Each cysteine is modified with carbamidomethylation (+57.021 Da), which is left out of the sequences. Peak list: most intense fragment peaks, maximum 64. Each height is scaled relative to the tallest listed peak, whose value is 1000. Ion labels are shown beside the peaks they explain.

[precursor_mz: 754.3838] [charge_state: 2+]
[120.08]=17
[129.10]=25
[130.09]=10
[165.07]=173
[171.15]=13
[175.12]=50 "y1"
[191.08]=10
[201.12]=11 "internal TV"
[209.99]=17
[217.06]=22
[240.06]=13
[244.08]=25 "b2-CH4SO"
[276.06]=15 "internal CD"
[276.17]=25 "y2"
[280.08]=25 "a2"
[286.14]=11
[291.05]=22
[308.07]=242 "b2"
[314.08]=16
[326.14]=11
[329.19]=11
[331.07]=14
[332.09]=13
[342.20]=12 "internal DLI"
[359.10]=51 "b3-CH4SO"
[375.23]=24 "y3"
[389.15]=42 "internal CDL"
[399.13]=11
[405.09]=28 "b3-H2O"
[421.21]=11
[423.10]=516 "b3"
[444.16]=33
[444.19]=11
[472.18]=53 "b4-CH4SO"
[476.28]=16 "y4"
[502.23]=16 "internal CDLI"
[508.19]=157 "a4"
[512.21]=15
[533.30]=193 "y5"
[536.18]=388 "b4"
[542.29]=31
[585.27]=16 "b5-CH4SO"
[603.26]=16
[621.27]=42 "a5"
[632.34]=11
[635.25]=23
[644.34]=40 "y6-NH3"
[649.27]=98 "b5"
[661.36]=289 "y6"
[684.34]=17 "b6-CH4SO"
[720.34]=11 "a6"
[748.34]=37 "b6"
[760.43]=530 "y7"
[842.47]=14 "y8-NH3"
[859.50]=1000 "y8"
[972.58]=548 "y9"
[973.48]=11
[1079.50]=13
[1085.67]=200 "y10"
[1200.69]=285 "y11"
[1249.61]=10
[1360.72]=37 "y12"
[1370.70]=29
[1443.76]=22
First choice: M[Oxidation]CDLIVVQGTVTR 99%
Intensity explained: 89%
Bonds covered: 12 of 12
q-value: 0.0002
Protein match: NADH-quinone oxidoreductase subunit B (nuoB, A0A060HIR2)
Order taken from the database: none

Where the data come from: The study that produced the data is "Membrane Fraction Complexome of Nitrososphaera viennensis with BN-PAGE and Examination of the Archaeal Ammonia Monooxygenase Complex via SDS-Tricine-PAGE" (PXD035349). Taxonomy: Nitrososphaera viennensis EN76. The study characterises the membrane protein complexes of the ammonia-oxidizing archaeon Nitrososphaera viennensis to determine the subunit composition of the ammonia monooxygenase (AMO) complex. Membrane proteins from bioreactor-grown cells were separated by blue native PAGE, and gel bands were analysed by proteomics. The main AMO band was further resolved by SDS-Tricine-PAGE, and an AmoC band was digested with trypsin, chymotrypsin or GluC to distinguish AmoC homologs. Conditions of this sample: strain: EN76; material: membrane fraction; medium: freshwater medium with ammonium chloride and pyruvate; setting: continuous bioreactor culture; extract: n-dodecyl-beta-D-maltoside solubilised membrane proteins, gel bands. Peptides were generated by digestion with trypsin. MS instrument: Q Exactive HF. Fragment m/z values are singly charged equivalents where a charge could be assigned, and as recorded otherwise.